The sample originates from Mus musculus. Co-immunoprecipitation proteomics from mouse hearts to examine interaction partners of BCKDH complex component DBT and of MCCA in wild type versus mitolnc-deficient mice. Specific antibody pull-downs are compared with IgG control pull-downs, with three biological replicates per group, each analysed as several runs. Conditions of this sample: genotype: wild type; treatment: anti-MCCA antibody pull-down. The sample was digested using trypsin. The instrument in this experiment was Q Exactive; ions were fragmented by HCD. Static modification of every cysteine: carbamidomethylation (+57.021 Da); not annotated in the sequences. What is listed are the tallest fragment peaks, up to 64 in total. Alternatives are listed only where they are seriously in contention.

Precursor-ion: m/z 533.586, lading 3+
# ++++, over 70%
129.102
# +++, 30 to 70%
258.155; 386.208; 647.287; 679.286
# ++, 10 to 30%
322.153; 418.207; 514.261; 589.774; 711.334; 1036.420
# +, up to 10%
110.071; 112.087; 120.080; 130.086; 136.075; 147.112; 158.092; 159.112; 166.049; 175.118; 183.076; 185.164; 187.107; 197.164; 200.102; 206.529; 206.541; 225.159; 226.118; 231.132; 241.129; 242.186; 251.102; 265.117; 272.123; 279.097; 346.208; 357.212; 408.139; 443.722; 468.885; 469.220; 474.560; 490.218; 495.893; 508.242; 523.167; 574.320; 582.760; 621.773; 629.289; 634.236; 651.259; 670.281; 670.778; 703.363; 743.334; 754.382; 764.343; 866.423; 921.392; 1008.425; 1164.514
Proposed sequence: LKDYEDLREDM(ox)R
P(correct): 99%
Intensity explained: 58%
Cleavages seen: 6 of 11
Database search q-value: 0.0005
Protein match: Laminin subunit gamma-1 (Lamc1, P02468)
Protein positions: 1302-1313
Organism: Mus musculus
Fragment assignments: 175.12 = y1, 322.15 = y2, 418.21 = y6++, 621.77 = y9++, 679.29 = y10++, 743.33 = y11++, 495.89 = y11+++, 242.19 = b2, 357.21 = b3, 764.34 = b6, 158.09 = y1-NH3, 258.16 = y2-CH4SO, 386.21 = y6-CH4SO++, 589.77 = y9-CH4SO++, 647.29 = y10-CH4SO++, 670.28 = y10-H2O++, 670.78 = y10-NH3++, 711.33 = y11-CH4SO++, 225.16 = b2-NH3, 408.14 = internal DYE, 514.26 = internal EDLR, 523.17 = internal DYED, 112.09 = immonium R-NH3, 136.08 = immonium Y